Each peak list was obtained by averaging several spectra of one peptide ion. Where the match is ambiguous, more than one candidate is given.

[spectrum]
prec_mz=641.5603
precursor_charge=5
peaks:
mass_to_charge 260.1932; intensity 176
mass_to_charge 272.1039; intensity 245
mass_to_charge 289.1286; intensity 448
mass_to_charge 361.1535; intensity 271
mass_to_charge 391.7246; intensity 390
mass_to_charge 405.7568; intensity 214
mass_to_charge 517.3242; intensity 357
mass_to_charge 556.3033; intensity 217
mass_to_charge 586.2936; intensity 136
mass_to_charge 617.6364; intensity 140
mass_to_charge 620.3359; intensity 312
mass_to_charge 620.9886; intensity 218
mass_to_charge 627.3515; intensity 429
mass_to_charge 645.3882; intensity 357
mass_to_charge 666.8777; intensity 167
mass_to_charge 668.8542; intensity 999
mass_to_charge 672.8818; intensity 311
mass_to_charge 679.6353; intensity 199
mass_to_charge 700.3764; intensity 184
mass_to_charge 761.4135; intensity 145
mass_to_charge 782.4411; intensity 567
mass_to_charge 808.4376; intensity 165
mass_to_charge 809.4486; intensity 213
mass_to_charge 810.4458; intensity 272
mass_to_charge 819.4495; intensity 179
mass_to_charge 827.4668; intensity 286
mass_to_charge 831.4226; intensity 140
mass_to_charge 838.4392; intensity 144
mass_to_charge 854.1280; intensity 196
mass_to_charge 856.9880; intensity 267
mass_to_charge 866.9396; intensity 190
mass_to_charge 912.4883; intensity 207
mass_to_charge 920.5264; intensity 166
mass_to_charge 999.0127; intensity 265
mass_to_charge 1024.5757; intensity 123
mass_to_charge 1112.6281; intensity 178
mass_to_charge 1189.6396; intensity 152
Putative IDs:
1. SIC[Carbamidomethyl]KPLKPLGIHSVSLHPGASIEHQISGLK, 0.90
Calculated mass: 3202.7649 Da
Intensity explained: 62%
Residues the ladder does not order: S1-C3, K4-P5, L6-K7, P8-I11, S13-S15, L16-H17, G19-A20, I22-E23, I26-G28, L29-K30
Interpreted peaks: 260.1932 [y2]; 517.3242 [y5]; 645.3882 [y6]; 782.4411 [y7]; 391.7246 [y7++]; 1024.5757 [y9]; 556.3033 [y10++]; 620.3359 [y12++]; 668.8542 [y13++]; 999.0127 [y19++]; 361.1535 [b3]; 586.2936 [b5]; 827.4668 [b7]; 672.8818 [b12++]; 809.4486 [b15++]; 810.4458 [b7-NH3]; 856.9880 [b16-H2O++]; 289.1286 [internal C[Carbamidomethyl]K]

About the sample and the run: Material from Zea mays was analysed. Fragmentation type: CID.